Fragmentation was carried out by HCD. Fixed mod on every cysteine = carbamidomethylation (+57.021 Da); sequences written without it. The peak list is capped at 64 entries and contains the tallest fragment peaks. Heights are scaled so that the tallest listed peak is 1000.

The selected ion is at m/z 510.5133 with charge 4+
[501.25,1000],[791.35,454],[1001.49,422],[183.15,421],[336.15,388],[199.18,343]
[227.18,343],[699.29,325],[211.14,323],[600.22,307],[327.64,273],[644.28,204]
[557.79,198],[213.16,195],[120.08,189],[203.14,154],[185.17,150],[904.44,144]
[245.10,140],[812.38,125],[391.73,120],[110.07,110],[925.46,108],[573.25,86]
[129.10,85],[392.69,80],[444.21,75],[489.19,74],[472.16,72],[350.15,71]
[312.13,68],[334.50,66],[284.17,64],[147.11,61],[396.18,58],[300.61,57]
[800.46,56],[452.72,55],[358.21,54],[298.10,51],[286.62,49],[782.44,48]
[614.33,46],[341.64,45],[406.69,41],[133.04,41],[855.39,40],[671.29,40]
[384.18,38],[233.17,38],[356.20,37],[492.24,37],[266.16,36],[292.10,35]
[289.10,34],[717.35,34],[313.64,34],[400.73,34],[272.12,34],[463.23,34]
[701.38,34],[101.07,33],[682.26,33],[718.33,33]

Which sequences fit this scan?
SSHCQVLLLPLFAECHK
Reliability: very high

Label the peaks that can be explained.
147.11 y1 | 284.17 y2 | 444.21 y3 | 573.25 y4 | 644.28 y5 | 791.35 y6 | 396.18 y6^2 | 904.44 y7 | 452.72 y7^2 | 1001.49 y8 | 501.25 y8^2 | 334.50 y8^3 | 557.79 y9^2 | 614.33 y10^2 | 312.13 b3 | 472.16 b4 | 600.22 b5 | 300.61 b5^2 | 699.29 b6 | 350.15 b6^2 | 812.38 b7 | 406.69 b7^2 | 925.46 b8 | 463.23 b8^2 | 129.10 y1-H2O | 266.16 y2-H2O | 313.64 y5-H2O^2 | 492.24 y8-H2O^2 | 292.10 b5-NH3^2 | 682.26 b6-NH3 | 341.64 b6-NH3^2 | 183.15 internal-LP-CO | 185.17 internal-VL-CO | 199.18 internal-LL-CO | 211.14 internal-LP | 213.16 internal-VL | 227.18 internal-LL | 289.10 internal-CQ | 298.10 internal-HC | 358.21 internal-PLF | 101.07 immonium Q | 110.07 immonium H | 120.08 immonium F | 133.04 immonium C(cam)

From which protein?
von Willebrand factor (VWF, P04275), residues 2136 to 2152.

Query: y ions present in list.
y1, y2, y3, y4, y5, y6, y7, y8, y9 and y10.

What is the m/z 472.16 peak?
m/z 472.16 is b4: the first 4 residues (SSHC), charge 1+.

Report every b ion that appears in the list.
b3, b4, b5, b6, b7 and b8.